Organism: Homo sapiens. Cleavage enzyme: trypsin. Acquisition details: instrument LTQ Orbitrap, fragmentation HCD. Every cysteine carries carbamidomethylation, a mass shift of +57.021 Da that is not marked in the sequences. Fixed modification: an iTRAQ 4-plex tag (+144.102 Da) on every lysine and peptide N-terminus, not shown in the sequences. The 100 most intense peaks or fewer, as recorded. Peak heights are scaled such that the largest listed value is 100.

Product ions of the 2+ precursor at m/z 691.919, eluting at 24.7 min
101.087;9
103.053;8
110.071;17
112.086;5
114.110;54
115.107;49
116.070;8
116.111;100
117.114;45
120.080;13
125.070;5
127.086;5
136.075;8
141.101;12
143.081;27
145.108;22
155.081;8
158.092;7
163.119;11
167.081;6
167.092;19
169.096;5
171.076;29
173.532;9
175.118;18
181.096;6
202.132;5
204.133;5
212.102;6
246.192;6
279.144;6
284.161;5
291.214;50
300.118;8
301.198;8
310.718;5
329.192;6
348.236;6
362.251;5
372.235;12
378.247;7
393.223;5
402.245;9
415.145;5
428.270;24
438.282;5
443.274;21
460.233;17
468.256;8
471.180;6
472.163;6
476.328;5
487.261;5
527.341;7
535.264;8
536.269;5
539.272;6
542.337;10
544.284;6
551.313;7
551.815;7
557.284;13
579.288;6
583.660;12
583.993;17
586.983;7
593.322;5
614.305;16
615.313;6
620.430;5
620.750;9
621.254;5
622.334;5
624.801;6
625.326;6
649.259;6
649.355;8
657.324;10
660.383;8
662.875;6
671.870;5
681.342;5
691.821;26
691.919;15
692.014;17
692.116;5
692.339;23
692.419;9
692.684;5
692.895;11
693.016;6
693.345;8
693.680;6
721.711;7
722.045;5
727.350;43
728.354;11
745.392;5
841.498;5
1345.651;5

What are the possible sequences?
NLAVSQVVHK (confidence 99%)

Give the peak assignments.
110.07 Imm-H, 114.11 reporter, 115.11 reporter, 116.11 reporter, 117.11 reporter, 145.11 whole tag, 291.21 y1, 372.24 b2, 428.27 y2, 443.27 b3, 527.34 y3, 542.34 b4, 691.92 p++, 841.50 y6

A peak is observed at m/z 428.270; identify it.
The peak at m/z 428.270 belongs to y2, i.e. the last 2 residues (HK), charge 1+.

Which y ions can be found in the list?
y1, y2, y3 and y6.

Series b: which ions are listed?
b2, b3 and b4.

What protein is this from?
Alpha-1-antichymotrypsin (SERPINA3, P01011), residues 351 to 360.